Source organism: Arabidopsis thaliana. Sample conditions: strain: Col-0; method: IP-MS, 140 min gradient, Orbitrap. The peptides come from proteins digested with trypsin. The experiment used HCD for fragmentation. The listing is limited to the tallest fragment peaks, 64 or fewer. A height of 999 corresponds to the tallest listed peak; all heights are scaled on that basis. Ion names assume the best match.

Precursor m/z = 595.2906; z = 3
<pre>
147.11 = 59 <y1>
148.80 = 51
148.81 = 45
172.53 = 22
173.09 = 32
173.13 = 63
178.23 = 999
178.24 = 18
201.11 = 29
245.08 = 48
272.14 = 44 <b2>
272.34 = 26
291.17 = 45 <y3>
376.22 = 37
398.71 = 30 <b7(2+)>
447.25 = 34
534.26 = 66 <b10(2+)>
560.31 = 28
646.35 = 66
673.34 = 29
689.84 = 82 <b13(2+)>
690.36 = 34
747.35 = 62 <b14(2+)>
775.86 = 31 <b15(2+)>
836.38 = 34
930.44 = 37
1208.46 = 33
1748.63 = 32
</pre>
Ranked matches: {"RDGPVRDEAAPVDDGSK": "90%"}
Modifications: none | Calculated monoisotopic mass: 1782.8497 Da | Precursor error: +0.2 ppm | Intensity explained: 20% | Bond coverage: 7 of 16 | Precursor neutral mass: 1782.850 Da | Residues the ladder does not order: R1-D2, G3-D7, E8-A10, P11-D13